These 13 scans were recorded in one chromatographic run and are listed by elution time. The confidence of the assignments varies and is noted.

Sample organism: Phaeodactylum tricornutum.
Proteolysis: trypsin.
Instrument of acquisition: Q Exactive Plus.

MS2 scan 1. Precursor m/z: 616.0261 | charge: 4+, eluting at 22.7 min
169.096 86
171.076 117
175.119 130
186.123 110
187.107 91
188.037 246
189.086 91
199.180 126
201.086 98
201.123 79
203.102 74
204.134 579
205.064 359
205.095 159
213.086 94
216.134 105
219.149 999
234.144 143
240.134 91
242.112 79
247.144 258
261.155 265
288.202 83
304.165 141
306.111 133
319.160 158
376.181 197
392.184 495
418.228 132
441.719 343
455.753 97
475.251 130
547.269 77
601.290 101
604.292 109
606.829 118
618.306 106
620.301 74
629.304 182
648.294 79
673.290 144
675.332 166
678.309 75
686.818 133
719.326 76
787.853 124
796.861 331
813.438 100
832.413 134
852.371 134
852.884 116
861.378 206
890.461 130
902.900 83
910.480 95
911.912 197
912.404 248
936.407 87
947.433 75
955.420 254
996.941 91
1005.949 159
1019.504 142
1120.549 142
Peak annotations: 204.134 [y2 +GK] | 376.181 [y3 +D(cam)] | 475.251 [y4 +V] | 604.292 [y5 +E] | 675.332 [y6 +A] | 890.461 [y8 +SK] | 1019.504 [y9 +E] | 1120.549 [y10 +T] | 629.304 [y11^2 +H] | 686.818 [y12^2 +D] | 796.861 [y14^2 +GY] | 861.378 [y15^2 +E] | 911.912 [y16^2 +T] | 955.420 [y17^2 +S] | 1005.949 [y18^2 +T] | 247.144 [b2 +VF] | 304.165 [b3 +G] | 186.123 [y2-H2O] | 187.107 [y2-NH3] | 620.301 [y11-H2O^2] | 678.309 [y12-NH3^2] | 787.853 [y14-H2O^2] | 852.371 [y15-H2O^2] | 902.900 [y16-H2O^2] | 996.941 [y18-H2O^2] | 219.149 [a2] | 171.076 [internal TS-H2O] | 189.086 [internal TS] | 201.086 [internal AE] | 205.064 [internal GM(ox)] | 205.095 [internal FG] | 216.134 [internal SK] | 306.111 [internal GM(ox)T]
Sequence: VFGM(ox)TSTEGYDHTESKAEVD(cam)GK
Reliability: very low, 35%
Other contenders: VFGM(ox)TSTEGYDHTESKAE(cam)VDGK - very low, 30%; VFGM(ox)TSTEGYDHTESK(cam)AEVDGK - very low, 5%

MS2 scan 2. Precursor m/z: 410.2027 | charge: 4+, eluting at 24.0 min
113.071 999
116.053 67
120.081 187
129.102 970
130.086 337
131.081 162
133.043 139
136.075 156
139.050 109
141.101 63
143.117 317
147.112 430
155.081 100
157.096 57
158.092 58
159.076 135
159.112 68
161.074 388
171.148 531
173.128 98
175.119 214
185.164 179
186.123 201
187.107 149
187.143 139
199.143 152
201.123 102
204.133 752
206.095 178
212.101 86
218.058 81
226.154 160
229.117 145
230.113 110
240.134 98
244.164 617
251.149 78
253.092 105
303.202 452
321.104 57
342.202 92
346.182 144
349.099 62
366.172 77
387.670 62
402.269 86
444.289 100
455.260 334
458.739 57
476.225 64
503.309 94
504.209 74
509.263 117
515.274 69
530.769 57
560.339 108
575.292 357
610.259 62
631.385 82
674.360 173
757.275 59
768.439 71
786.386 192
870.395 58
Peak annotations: 147.112 [y1 +K] | 204.133 [y2 +G] | 303.202 [y3 +V] | 402.269 [y4 +V] | 503.309 [y5 +T] | 560.339 [y6 +G] | 768.439 [y8 +HA] | 349.099 [b2 +(cam)-MC(cam)] | 757.275 [b6] | 504.209 [b8^2 +IH] | 129.102 [y1-H2O] | 130.086 [y1-NH3] | 186.123 [y2-H2O] | 187.107 [y2-NH3] | 161.074 [a1] | 321.104 [a2] | 212.101 [internal AGT-H2O] | 230.113 [internal AGT] | 133.043 [immonium C(cam)]
Sequence: (cam)-MC(cam)GVDHIHAGTVVGK
Reliability: low, 60%
Other contenders: MC(cam)GVDH(cam)IHAGTVVGK - very low, 5%

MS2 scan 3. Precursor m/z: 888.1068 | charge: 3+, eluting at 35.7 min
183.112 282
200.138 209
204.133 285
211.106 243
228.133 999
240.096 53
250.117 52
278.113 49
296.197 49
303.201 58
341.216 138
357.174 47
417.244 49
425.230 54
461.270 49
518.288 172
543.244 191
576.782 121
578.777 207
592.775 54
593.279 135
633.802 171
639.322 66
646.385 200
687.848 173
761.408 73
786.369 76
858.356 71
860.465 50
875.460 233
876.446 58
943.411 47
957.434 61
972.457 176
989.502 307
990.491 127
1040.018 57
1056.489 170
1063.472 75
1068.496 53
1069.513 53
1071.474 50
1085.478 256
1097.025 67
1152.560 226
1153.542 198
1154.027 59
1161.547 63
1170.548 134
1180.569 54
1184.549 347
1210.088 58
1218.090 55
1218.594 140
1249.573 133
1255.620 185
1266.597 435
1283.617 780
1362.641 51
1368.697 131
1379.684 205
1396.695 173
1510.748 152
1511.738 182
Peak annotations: -
Sequence: unassigned

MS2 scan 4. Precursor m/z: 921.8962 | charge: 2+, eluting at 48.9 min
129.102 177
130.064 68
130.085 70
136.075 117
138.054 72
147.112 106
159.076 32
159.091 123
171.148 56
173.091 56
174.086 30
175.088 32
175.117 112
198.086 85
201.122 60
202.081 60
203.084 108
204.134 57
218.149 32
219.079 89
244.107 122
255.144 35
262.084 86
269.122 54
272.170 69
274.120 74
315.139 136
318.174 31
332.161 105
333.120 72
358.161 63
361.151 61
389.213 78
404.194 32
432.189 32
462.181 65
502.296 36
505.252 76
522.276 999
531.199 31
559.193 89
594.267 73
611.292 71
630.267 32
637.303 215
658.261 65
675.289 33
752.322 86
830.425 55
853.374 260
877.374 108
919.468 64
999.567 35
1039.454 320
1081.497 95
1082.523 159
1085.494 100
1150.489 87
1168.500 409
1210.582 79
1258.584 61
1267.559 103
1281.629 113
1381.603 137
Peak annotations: 175.117 [y1 +R] | 272.170 [y2 +P] | 522.276 [y4 +PH(ox)] | 637.303 [y5 +D] | 752.322 [y6 +D] | 853.374 [y7 +T] | 1039.454 [y8 +W] | 1168.500 [y9 +E] | 1267.559 [y10 +V] | 1381.603 [y11 +N] | 244.107 [b2 +GW] | 315.139 [b3 +A] | 462.181 [b4 +M(ox)] | 675.289 [b6 +NV] | 255.144 [y2-NH3] | 505.252 [y4-NH3] | 1150.489 [y9-H2O] | 559.193 [b5-NH3] | 611.292 [b6-CH4SO] | 658.261 [b6-NH3] | 219.079 [internal AM(ox)] | 262.084 [internal M(ox)N] | 333.120 [internal AM(ox)N] | 361.151 [internal M(ox)NV] | 432.189 [internal AM(ox)NV] | 159.091 [immonium W]
Sequence: GWAM(ox)NVEWTDDPH(ox)PR
Reliability: low, 60%
Other contenders: GWAM(ox)NVEWTDDP(ox)HPR - very low, 15%

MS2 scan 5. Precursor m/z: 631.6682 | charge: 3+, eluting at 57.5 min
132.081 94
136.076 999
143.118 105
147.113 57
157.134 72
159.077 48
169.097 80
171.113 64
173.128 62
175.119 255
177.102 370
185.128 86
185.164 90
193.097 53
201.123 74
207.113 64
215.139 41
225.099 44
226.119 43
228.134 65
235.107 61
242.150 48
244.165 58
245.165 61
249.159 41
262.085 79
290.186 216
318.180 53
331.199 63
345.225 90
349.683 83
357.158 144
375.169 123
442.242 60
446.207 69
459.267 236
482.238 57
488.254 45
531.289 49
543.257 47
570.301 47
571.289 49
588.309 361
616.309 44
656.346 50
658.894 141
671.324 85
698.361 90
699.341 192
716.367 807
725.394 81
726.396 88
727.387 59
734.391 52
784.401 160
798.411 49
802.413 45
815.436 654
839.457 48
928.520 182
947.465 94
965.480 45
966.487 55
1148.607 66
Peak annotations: 175.119 [y1 +R] | 345.225 [y3 +GI] | 459.267 [y4 +N] | 588.309 [y5 +E] | 716.367 [y6 +Q] | 815.436 [y7 +V] | 928.520 [y8 +L] | 1148.607 [y10 +GY] | 802.413 [b8] | 965.480 [b9 +Y] | 442.242 [y4-NH3] | 570.301 [y5-H2O] | 571.289 [y5-NH3] | 698.361 [y6-H2O] | 699.341 [y6-NH3] | 349.683 [y6-H2O^2] | 798.411 [y7-NH3] | 226.119 [b2-H2O] | 656.346 [b6-H2O] | 727.387 [b7-H2O] | 784.401 [b8-H2O] | 947.465 [b9-H2O] | 143.118 [internal AV-CO] | 157.134 [internal LA-CO] | 171.113 [internal AV] | 185.128 [internal LA] | 228.134 [internal VQ] | 242.150 [internal AVA] | 136.076 [immonium Y]
Sequence: (carb)-ISM(ox)LAVAGYLVQENGIR
Reliability: very low, 30%

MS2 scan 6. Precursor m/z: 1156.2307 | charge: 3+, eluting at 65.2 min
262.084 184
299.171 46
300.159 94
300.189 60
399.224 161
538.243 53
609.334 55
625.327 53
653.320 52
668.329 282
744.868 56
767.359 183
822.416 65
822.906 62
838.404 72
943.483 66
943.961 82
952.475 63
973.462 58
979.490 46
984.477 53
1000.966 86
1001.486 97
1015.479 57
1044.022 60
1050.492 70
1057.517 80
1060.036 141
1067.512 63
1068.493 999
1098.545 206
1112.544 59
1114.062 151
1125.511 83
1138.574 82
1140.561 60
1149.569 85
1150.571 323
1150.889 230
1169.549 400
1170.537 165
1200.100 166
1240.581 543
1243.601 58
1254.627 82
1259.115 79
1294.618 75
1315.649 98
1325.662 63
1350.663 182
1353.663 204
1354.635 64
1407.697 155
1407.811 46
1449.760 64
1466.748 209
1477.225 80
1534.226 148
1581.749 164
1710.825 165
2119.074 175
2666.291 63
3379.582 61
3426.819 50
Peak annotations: 668.329 [y6] | 1068.493 [y10] | 1169.549 [y11 +T] | 1240.581 [y12 +A] | 1353.663 [y13 +L] | 1466.748 [y14 +L] | 1581.749 [y15 +D] | 1710.825 [y16 +E] | 1350.663 [y25^2] | 1407.697 [y26^2 +N] | 300.189 [b3 +TVV] | 653.320 [b6 +TDH] | 767.359 [b7 +N] | 838.404 [b8 +A] | 822.416 [b15^2] | 943.483 [b17^2 +IE] | 1000.966 [b18^2 +D] | 1057.517 [b19^2 +L] | 1114.062 [b20^2 +L] | 1149.569 [b21^2 +A] | 1200.100 [b22^2 +T] | 1050.492 [y10-H2O] | 1140.561 [b21-H2O^2] | 2666.291 [b25-H2O] | 625.327 [a6] | 1150.571 [precursor-NH3^3] | 299.171 [internal NAI]
Sequence: TVVTDHNAIDLDQAKIEDLLATPSTDTFSSAR with a sodium ion in place of a proton (+21.982 Da); the site is not settled
Reliability: low, 40%

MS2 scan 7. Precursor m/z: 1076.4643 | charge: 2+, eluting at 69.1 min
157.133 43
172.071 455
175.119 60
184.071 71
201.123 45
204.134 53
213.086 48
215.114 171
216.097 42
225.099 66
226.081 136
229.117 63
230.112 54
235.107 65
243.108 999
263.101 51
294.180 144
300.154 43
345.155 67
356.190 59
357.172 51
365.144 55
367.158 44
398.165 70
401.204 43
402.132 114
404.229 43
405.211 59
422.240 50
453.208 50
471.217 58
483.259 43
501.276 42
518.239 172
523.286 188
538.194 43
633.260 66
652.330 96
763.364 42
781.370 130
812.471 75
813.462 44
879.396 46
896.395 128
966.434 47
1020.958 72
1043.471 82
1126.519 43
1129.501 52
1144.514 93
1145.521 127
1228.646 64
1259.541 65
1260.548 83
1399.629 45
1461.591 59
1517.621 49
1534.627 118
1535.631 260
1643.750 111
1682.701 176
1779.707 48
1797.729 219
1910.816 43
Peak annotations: 294.180 [y2 +FK] | 422.240 [y3 +Q] | 523.286 [y4 +T] | 652.330 [y5 +E] | 781.370 [y6 +E] | 896.395 [y7 +D] | 1043.471 [y8 +F] | 1144.514 [y9 +T] | 1259.541 [y10 +D] | 1534.627 [y12 +GW(diox)] | 172.071 [b2 +NG] | 243.108 [b3 +A] | 356.190 [b4 +I] | 471.217 [b5 +D] | 404.229 [y3-H2O] | 405.211 [y3-NH3] | 763.364 [y6-H2O] | 1779.707 [y14-NH3] | 225.099 [b3-H2O] | 226.081 [b3-NH3] | 453.208 [b5-H2O] | 215.114 [a3] | 201.123 [internal ID-CO] | 229.117 [internal ID] | 230.112 [internal TQ] | 235.107 [internal DF-CO] | 263.101 [internal DF] | 300.154 [internal AID] | 538.194 [internal DFGW(diox)] | 1145.521 [y9+i] | 1260.548 [y10+i]
Sequence: NGAIDFGW(diox)DTFDEETQFK
Reliability: fairly high, 85%
Mods: dioxidation on W8 | Calculated mass: 2150.9069 Da | Error: +3.3 ppm | Residues the ladder does not order: N1-G2, G7-W8, F17-K18

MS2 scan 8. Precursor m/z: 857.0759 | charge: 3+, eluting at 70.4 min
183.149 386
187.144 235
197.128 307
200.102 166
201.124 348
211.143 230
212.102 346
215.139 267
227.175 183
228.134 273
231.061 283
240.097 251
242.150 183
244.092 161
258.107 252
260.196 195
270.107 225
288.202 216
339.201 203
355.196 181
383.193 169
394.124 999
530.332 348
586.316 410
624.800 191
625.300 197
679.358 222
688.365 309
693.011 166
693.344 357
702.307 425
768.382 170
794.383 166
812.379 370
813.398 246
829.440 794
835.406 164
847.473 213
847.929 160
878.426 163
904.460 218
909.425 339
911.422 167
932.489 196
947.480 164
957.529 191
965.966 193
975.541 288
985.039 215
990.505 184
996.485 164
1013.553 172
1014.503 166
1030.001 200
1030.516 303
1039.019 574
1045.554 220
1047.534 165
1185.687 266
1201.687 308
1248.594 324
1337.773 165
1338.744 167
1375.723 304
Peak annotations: 260.196 [y2 +LK] | 530.332 [y5 +AQA] | 829.440 [y8 +PSD] | 957.529 [y9 +K] | 1337.773 [y13] | 847.929 [y16^2 +GFD(ca)] | 904.460 [y17^2 +I] | 990.505 [y19^2 +GD] | 1039.019 [y20^2 +P] | 231.061 [b2 +DD] | 394.124 [b3 +Y] | 1030.001 [y20-H2O^2] | 1030.516 [y20-NH3^2] | 270.107 [internal PGD] | 383.193 [internal PGDI]
Sequence: DDYVPGDIGFDPLGLKPSDAQALK plus a calcium ion in place of two protons (+37.947 Da), site not determined
Reliability: low, 40%

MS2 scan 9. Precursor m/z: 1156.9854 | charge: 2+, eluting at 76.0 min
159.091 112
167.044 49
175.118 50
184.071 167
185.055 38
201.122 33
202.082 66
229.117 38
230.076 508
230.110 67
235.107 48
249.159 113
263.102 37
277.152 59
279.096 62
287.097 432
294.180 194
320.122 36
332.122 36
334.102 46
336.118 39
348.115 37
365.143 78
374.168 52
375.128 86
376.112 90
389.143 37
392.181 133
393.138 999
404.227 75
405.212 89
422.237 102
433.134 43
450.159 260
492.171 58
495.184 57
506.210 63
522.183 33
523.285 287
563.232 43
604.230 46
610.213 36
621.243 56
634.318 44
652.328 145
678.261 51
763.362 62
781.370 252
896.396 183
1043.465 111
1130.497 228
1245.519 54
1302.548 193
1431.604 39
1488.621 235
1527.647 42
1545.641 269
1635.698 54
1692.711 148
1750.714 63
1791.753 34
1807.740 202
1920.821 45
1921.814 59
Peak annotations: 294.180 [y2 +FK] | 422.237 [y3 +Q] | 523.285 [y4 +T] | 652.328 [y5 +E] | 781.370 [y6 +E] | 896.396 [y7 +D] | 1043.465 [y8 +F] | 1130.497 [y9 +S] | 1302.548 [y10 +D(cam)] | 1488.621 [y11 +W] | 1545.641 [y12 +G] | 1692.711 [y13 +F] | 1807.740 [y14 +D] | 1920.821 [y15 +I] | 230.076 [b2 +ND] | 393.138 [b3 +Y] | 621.243 [b5 +ID] | 277.152 [y2-NH3] | 404.227 [y3-H2O] | 405.212 [y3-NH3] | 634.318 [y5-H2O] | 763.362 [y6-H2O] | 375.128 [b3-H2O] | 376.112 [b3-NH3] | 202.082 [a2] | 365.143 [a3] | 201.122 [internal ID-CO] | 229.117 [internal ID] | 235.107 [internal SF] | 263.102 [internal DF] | 279.096 [internal DY] | 320.122 [internal DFG] | 392.181 [internal DYI] | 522.183 [internal D(cam)SFD] | 159.091 [immonium W] | 1921.814 [y15+i]
Sequence: NDYIDFGWD(cam)SFDEETQFK
Reliability: medium, 75%

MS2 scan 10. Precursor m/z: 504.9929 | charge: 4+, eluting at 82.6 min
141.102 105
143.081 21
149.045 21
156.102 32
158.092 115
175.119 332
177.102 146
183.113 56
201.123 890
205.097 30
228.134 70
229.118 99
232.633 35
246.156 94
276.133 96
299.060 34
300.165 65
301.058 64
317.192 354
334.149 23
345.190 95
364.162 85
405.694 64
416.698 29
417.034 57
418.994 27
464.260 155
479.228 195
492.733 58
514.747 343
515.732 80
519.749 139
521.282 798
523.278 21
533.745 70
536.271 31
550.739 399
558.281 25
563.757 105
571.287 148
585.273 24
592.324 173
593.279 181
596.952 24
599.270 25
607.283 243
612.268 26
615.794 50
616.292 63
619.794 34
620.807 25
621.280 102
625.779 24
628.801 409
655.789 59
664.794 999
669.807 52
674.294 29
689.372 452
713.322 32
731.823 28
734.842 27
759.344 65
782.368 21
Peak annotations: 175.119 [y1 +R] | 246.156 [y2 +A] | 317.192 [y3 +A] | 464.260 [y4 +F] | 232.633 [y4^2] | 521.282 [y5 +G] | 592.324 [y6 +A] | 689.372 [y7 +P] | 345.190 [y7^2] | 731.823 [y14^2] | 229.118 [b2 +DL] | 158.092 [y1-NH3] | 300.165 [y3-NH3] | 201.123 [a2] | 143.081 [internal AA] | 177.102 [internal GF-CO] | 205.097 [internal GF] | 228.134 [internal AGV] | 276.133 [internal AGF]
Sequence: DLAGVVAPTGFFDPAGFAAR plus a calcium ion in place of two protons (+37.947 Da), site not determined
Reliability: low, 40%

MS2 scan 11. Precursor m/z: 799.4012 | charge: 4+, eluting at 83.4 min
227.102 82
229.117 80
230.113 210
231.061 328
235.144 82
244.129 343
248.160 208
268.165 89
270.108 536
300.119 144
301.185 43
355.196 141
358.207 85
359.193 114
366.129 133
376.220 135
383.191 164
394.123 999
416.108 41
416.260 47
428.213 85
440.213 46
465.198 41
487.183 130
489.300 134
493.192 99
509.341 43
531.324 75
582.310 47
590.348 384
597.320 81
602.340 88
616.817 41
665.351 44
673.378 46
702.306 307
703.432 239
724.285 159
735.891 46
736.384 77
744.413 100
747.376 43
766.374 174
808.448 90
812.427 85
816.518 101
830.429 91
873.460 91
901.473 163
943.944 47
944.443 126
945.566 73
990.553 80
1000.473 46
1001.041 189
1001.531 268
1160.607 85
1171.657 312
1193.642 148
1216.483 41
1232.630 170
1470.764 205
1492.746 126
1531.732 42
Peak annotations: 248.160 [y2 +TK] | 376.220 [y3 +Q] | 489.300 [y4 +L] | 590.348 [y5 +T] | 703.432 [y6 +I] | 816.518 [y7 +L] | 945.566 [y8 +E] | 1171.657 [y10 +PE] | 1470.764 [y13 +PSD] | 735.891 [y13^2] | 1160.607 [y21^2] | 901.473 [y25^3] | 231.061 [b2 +DD] | 394.123 [b3 +Y] | 493.192 [b4 +V] | 1216.483 [b11] | 358.207 [y3-H2O] | 359.193 [y3-NH3] | 366.129 [a3] | 465.198 [a4] | 227.102 [internal PE] | 229.117 [internal DL] | 230.113 [internal QT] | 268.165 [internal PLG] | 270.108 [internal PGD] | 300.119 [internal PSD] | 383.191 [internal PGDL] | 428.213 [internal KPSD] | 440.213 [internal PGDLG] | 509.341 [internal PLGLK] | 582.310 [internal PEELI]
Sequence: DDYVPGDLGFDPLGLKPSDPEELITLQTK with a sodium ion in place of a proton (+21.982 Da) (unlocalised)
Reliability: fairly high, 90%
Protein match: Uncharacterized protein (PTTT1_LOCUS39300, A0A8J9SEX7) | Species: Phaeodactylum tricornutum

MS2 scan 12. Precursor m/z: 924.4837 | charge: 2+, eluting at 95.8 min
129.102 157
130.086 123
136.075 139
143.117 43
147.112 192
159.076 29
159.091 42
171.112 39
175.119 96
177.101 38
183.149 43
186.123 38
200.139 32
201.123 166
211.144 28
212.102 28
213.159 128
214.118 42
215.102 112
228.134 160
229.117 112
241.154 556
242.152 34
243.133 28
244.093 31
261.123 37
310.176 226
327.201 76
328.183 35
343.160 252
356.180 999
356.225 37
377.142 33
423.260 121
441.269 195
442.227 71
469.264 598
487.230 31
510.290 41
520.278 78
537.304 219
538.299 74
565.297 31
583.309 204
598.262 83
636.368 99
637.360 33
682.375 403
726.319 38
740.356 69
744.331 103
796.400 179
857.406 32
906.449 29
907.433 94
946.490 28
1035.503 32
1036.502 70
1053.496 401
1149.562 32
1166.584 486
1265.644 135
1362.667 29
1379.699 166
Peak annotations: 147.112 [y1 +K] | 310.176 [y2 +Y] | 423.260 [y3 +L] | 537.304 [y4 +N] | 636.368 [y5 +V] | 796.400 [y6 +C(cam)] | 1053.496 [y8 +EQ] | 1166.584 [y9 +I] | 1265.644 [y10 +V] | 1379.699 [y11 +N] | 241.154 [b2 +(fo)-LV] | 356.180 [b3 +D] | 469.264 [b4 +L] | 583.309 [b5 +N] | 682.375 [b6 +V] | 129.102 [y1-H2O] | 130.086 [y1-NH3] | 520.278 [y4-NH3] | 907.433 [y7-NH3] | 1149.562 [y9-NH3] | 1362.667 [y11-NH3] | 565.297 [b5-H2O] | 213.159 [a2] | 328.183 [a3] | 441.269 [a4] | 186.123 [internal NV-CO] | 200.139 [internal LN-CO] | 201.123 [internal DL-CO] | 214.118 [internal NV] | 215.102 [internal VD] | 228.134 [internal LN] | 229.117 [internal DL] | 243.133 [internal IE] | 327.201 [internal LNV] | 343.160 [internal DLN] | 442.227 [internal VDLN] | 487.230 [internal C(cam)VNL] | 136.075 [immonium Y]
Sequence: (fo)-LVDLNVIEQC(cam)VNLYK
Reliability: fairly high, 90%
Mods: formylation on the N-terminus and carbamidomethylation on C10 | Calculated mass: 1846.9499 Da | Error: +1.6 ppm | Protein match: Carbonic anhydrase (CA, Q945G8) | Species: Phaeodactylum tricornutum | Residues the ladder does not order: L1-V2, E8-Q9

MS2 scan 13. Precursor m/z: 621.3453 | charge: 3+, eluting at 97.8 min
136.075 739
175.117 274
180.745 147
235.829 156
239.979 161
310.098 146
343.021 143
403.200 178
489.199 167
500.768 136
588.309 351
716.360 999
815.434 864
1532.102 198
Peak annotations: 175.117 [y1 +R] | 588.309 [y5] | 716.360 [y6 +Q] | 815.434 [y7 +V] | 403.200 [internal SMLA] | 136.075 [immonium Y]
Sequence: ISMLAVVGYLVQENGIR
Reliability: fairly high, 85%
Mods: none | Calculated mass: 1861.0132 Da | Error: +0.5 ppm | Residues the ladder does not order: I1-L10, E13-I16